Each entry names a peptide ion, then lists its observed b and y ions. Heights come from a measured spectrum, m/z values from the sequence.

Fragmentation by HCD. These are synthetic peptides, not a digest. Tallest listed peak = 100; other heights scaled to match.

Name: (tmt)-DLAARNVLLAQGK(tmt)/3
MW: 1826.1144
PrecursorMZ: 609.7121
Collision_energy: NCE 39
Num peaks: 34
217.152 2 y2^2+
281.182 2 y3^2+
345.197 77 b1
376.276 38 y1
378.732 43 b5^2+
433.297 99 y2
435.753 42 b6^2+
458.281 40 b2
485.288 32 b7^2+
529.318 82 b3
541.830 44 b8^2+
561.356 59 y3
598.372 34 b9^2+
600.355 54 b4
614.390 3 y9^2+
632.393 100 y4
633.890 20 b10^2+
649.909 4 y10^2+
685.427 9 y11^2+
697.919 12 b11^2+
726.430 6 b12^2+
741.970 46 y12^2+
745.477 56 y5
756.457 6 b5
858.561 25 y6
870.500 7 b6
957.629 8 y7
969.568 7 b7
1071.672 8 y8
1082.652 13 b8
1195.736 9 b9
1266.773 9 b10
1394.832 4 b11
1451.853 2 b12

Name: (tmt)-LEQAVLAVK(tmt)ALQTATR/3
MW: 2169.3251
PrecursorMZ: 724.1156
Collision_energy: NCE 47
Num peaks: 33
175.119 70 y1
276.167 10 y2
343.254 68 b1
347.204 13 y3
448.251 14 y4
472.297 74 b2
559.348 3 y8^2+
576.310 13 y5
600.355 81 b3
608.882 4 y9^2+
644.401 10 y10^2+
671.393 100 b4
689.394 12 y6
700.943 5 y11^2+
705.958 16 b9^2+
741.476 13 b10^2+
750.477 4 y12^2+
760.431 21 y7
770.461 63 b5
785.996 2 y13^2+
798.018 2 b11^2+
850.025 3 y14^2+
862.048 2 b12^2+
883.545 27 b6
914.546 2 y15^2+
954.582 20 b7
998.614 3 b15^2+
1053.651 9 b8
1117.689 8 y8
1216.757 6 y9
1287.795 9 y10
1400.879 8 y11
1499.947 3 y12

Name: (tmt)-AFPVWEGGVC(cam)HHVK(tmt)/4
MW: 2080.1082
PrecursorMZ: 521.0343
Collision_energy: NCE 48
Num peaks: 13
301.207 51 b1
306.705 9 y3^2+
375.235 4 y4^2+
376.276 41 y1
448.276 100 b2
455.250 3 y5^2+
475.344 34 y2
533.295 1 y7^2+
545.328 11 b3
561.806 3 y8^2+
612.403 19 y3
644.397 14 b4
749.462 3 y4

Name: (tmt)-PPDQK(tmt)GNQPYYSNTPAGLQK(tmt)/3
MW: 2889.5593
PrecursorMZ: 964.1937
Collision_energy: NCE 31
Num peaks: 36
376.276 18 y1
421.768 14 y6^2+
472.292 4 y7^2+
504.334 19 y2
512.813 5 b5^2+
539.303 50 b3
541.324 4 b6^2+
598.345 12 b7^2+
617.418 5 y3
654.361 3 y10^2+
662.375 62 b8^2+
667.361 3 b4
674.440 18 y4
710.901 6 b9^2+
745.477 9 y5
784.420 10 y12^2+
792.433 35 b10^2+
842.530 100 y6
873.964 34 b11^2+
917.480 15 b12^2+
943.577 17 y7
974.502 32 b13^2+
1025.026 67 b14^2+
1057.620 15 y8
1109.071 9 b16^2+
1112.610 4 y16^2+
1137.581 5 b17^2+
1144.652 31 y9
1176.639 38 y17^2+
1194.123 7 b18^2+
1195.684 4 b7
1258.153 8 b19^2+
1282.679 9 y19^2+
1307.716 16 y10
1323.742 16 b8
1567.832 14 y12

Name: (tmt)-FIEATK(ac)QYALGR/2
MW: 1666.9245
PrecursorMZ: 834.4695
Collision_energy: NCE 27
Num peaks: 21
175.119 24 y1
232.140 16 y2
345.224 15 y3
377.239 100 b1
416.262 14 y4
481.281 7 b6^2+
490.323 55 b2
545.311 7 b7^2+
579.325 16 y5
619.365 57 b3
626.842 8 b8^2+
690.402 22 b4
707.383 11 y6
791.450 22 b5
877.489 15 y7
961.556 11 b6
978.537 16 y8
1049.574 33 y9
1089.614 14 b7
1178.616 25 y10
1291.700 15 y11

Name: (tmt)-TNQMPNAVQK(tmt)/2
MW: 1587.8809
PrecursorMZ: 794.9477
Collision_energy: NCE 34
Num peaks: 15
331.218 16 b1
376.276 34 y1
445.261 19 b2
504.334 49 y2
573.319 55 b3
603.403 17 y3
674.440 8 y4
704.360 70 b4
788.483 7 y5
885.536 100 y6
915.456 11 b6
986.493 18 b7
1016.576 17 y7
1085.561 21 b8
1213.620 16 b9

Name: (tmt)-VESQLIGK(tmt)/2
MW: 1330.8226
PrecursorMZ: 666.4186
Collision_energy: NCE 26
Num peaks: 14
329.239 59 b1
376.276 59 y1
433.297 100 y2
458.281 70 b2
545.313 22 b3
546.381 64 y3
659.465 39 y4
673.372 44 b4
786.456 70 b5
787.524 17 y5
874.556 61 y6
899.540 87 b6
956.561 18 b7
1003.599 58 y7